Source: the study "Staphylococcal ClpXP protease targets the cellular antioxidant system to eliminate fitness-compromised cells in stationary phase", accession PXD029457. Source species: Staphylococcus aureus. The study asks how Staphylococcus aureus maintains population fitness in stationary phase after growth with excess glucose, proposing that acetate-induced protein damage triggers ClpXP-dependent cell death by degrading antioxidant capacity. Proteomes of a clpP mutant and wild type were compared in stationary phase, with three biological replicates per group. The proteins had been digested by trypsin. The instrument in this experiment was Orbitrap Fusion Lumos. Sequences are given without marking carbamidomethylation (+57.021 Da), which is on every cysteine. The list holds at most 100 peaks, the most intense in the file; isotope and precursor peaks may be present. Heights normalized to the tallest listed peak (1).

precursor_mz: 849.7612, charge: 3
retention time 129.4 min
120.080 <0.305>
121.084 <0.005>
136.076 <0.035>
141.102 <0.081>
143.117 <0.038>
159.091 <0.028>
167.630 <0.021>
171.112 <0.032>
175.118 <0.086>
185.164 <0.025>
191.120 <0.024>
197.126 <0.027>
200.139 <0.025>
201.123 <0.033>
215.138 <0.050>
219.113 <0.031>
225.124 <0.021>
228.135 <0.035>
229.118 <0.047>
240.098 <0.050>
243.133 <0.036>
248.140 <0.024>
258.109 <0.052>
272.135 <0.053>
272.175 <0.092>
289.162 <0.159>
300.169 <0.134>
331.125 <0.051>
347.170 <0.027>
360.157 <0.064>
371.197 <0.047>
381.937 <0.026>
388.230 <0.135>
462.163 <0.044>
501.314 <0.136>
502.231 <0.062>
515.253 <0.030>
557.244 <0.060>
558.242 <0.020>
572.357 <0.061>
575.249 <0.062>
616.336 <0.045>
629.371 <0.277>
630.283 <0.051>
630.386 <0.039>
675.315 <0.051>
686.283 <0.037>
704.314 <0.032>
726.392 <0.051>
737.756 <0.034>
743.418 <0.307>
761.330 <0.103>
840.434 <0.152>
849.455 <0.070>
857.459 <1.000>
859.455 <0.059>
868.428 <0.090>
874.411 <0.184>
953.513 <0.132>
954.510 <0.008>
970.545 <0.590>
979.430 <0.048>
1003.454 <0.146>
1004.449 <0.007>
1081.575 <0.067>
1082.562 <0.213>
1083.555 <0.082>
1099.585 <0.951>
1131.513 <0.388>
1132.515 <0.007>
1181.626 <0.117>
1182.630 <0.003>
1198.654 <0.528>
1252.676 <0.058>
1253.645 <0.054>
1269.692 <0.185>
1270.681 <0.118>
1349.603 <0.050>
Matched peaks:
y1 +R 175.12
y2 +N 289.16
y3 +V 388.23
y4 +L 501.31
y5 +A 572.36
y6 +G 629.37
y7 +N 743.42
y8 +N 857.46
y9 +I 970.55
y10 +E 1099.59
y11 +V 1198.65
y12 +A 1269.69
b2 +LW 300.17
b5 +SQD 630.28
b6 +M 761.33
b7 +L 874.41
b8 +E 1003.45
b9 +Q 1131.51
b11 +FA 1349.60
y2-NH3 272.14
y7-NH3 726.39
y8-NH3 840.43
y9-NH3 953.51
y10-H2O 1081.58
y10-NH3 1082.56
y11-NH3 1181.63
y12-NH3 1252.68
a2 272.18
int(AV-CO) 143.12
int(AV) 171.11
int(FA-CO) 191.12
int(IN-CO) 200.14
int(VE-CO) 201.12
int(LE-CO) 215.14
int(FA) 219.11
int(LE-H2O) 225.12
int(IN) 228.14
int(VE) 229.12
int(EQ-H2O) 240.10
int(LE) 243.13
int(EQ) 258.11
int(SQD) 331.13
int(QFA) 347.17
int(DML) 360.16
int(SQDM) 462.16
int(MLEQ) 502.23
imm F 120.08
imm W 159.09
imm F isotope 121.08
y9-NH3 isotope 954.51
b8 isotope 1004.45
y10-NH3 isotope 1083.56
b9 isotope 1132.52
y11-NH3 isotope 1182.63
Sequence: LWSQDMLEQFAVEINNGALVNR
Certainty: 99%
Molecular formula: C112H175N31O35S | Matched intensity: 87% | Backbone bonds with an ion: 18 of 21 | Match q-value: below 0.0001 | Neutral mass: 2546.262 Da